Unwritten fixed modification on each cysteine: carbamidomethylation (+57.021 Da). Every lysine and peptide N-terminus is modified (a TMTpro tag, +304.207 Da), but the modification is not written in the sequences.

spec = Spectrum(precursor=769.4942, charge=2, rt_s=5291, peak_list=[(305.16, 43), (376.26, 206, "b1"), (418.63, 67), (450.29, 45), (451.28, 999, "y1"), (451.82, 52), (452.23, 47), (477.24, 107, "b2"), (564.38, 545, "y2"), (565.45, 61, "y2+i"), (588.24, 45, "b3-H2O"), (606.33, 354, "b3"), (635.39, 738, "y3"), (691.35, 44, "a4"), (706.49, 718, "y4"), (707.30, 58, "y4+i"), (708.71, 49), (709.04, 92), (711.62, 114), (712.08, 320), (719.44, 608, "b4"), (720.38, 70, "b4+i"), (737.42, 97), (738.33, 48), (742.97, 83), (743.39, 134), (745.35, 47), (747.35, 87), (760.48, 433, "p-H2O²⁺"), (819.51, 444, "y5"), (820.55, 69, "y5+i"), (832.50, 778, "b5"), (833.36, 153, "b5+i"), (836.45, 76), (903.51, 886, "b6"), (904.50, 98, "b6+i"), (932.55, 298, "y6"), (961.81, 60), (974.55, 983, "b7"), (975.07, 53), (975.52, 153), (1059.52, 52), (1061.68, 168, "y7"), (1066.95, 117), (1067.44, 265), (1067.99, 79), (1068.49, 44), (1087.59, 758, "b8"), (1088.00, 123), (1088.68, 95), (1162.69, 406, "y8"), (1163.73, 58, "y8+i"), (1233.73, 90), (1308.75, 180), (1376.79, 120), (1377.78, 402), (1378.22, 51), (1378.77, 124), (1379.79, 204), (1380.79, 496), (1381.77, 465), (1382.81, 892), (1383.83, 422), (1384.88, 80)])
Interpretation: ATELLAAIK
Estimated confidence: 0.99
Modified residues: only the fixed ones; Chemical formula: C58[13C]14H126N12[15N]4O19; Monoisotopic mass: 1536.9736 Da; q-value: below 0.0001; Taxon: Streptomyces formicae; Observed mass: 1536.974 Da

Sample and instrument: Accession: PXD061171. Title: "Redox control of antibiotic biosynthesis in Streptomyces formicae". Sample species: Streptomyces formicae. Recorded for this sample: material: whole-cell biomass; medium: SFM agar; time: 5 days growth. Digestion: trypsin. These are CID spectra acquired on Orbitrap Eclipse. MS2 resolution: low (0.5 m/z tolerance).